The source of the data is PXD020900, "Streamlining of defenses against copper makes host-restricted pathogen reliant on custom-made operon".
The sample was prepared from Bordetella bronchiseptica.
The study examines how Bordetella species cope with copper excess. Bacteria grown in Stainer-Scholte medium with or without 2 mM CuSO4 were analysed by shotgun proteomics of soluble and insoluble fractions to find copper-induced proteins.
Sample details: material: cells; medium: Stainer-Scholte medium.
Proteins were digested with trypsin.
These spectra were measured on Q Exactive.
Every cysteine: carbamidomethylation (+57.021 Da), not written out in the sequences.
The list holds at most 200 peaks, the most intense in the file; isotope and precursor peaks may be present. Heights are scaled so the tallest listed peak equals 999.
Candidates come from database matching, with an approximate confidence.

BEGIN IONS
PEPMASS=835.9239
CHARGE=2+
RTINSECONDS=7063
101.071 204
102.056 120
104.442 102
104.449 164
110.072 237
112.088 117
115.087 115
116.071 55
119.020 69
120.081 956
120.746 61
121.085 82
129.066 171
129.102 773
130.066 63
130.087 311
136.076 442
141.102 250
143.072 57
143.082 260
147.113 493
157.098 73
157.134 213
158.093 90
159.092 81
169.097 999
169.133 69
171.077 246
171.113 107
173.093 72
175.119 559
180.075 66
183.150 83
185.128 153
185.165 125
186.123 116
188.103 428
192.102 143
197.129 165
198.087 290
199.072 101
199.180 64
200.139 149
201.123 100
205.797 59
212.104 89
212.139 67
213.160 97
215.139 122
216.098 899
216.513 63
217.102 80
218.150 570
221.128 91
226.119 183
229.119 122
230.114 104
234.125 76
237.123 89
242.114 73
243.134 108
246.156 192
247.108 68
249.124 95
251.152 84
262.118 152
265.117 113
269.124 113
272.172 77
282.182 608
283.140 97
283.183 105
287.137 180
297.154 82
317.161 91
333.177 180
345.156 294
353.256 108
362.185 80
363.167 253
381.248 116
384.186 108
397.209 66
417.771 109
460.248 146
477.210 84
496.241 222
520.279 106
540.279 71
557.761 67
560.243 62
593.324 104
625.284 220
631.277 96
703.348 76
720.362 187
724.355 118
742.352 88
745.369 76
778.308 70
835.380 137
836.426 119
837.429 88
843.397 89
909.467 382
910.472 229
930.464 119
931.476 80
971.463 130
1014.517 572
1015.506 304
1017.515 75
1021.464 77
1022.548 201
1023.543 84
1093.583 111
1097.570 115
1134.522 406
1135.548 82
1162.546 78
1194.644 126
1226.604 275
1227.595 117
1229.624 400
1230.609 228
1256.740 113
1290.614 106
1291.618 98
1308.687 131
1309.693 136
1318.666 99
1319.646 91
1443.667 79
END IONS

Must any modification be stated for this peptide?
No, none to report.

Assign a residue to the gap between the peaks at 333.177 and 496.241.
A residue mass of 163.063, that of tyrosine (Y), matches the observed gap of 163.064.

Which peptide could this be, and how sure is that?
NTFNTAIGKVEYDAK
ID confidence: near certain, 99%

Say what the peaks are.
| m/z | ion |
|---|---|
| 120.081 | imm F |
| 216.098 | b2 |
| 129.102 | y1-18 |
| 218.150 | y2 |
| 147.113 | y1 |
| 136.076 | imm Y |
| 188.103 | a2 |
| 909.467 | y8 |
| 130.087 | y1-17 |
| 345.156 | b3-18 |
| 198.087 | b2-18 |
| 363.167 | b3 |
| 910.472 | y8 M+1 |
| 496.241 | y4 |
| 625.284 | y5 |
| 1022.548 | y9 |
| 333.177 | y3 |
| 287.137 | NTA internal |
| 200.139 | y2-18 |
| 1309.693 | y12 M+1 |
| 1308.687 | y12 |
| 1194.644 | y11 |
| 102.056 | imm E |
| 930.464 | b9-17 |
| 724.355 | y6 |
| 269.124 | NTA-18 internal |
| 1093.583 | y10 |
| 520.279 | KVEY internal |
| 199.072 | b2-17 |
| 201.123 | y2-17 |
| 631.277 | b6-18 |
| 477.210 | b4 |
| 1023.543 | y9 M+1 |
| 121.085 | imm F M+1 |
| 217.102 | b2 M+1 |
| 560.243 | b5-18 |

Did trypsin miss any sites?
n = 1; after K9.

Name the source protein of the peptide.
Leucine-specific-binding protein LivK (L490_2724, A0ABR4RJF3), residues 335 to 349.